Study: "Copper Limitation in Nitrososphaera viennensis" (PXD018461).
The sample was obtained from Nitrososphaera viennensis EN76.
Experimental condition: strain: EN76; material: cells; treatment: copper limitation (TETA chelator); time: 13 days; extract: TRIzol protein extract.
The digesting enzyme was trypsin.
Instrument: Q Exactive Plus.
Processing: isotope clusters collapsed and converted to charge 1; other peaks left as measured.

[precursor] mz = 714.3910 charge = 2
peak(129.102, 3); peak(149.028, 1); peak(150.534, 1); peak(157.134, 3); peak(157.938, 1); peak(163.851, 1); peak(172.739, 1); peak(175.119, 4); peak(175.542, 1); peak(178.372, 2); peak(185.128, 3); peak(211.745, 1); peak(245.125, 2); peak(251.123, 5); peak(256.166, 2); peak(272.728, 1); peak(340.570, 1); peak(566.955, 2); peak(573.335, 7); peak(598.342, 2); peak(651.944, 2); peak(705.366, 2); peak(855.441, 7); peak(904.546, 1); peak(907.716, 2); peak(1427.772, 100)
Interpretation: AIAWRQEPTISR, probability 90%
Modifications: none
Calculated mass: 1426.7681 Da
Mass error: -0.5 ppm
Bond coverage: 5 of 11
Organism: Nitrososphaera viennensis
Annotated peaks: {"1427.77": "p", "573.34": "y5", "855.44": "b7", "175.12": "y1", "157.13": "a2", "185.13": "b2", "598.34": "b5", "256.17": "b3", "245.13": "y2-NH3"}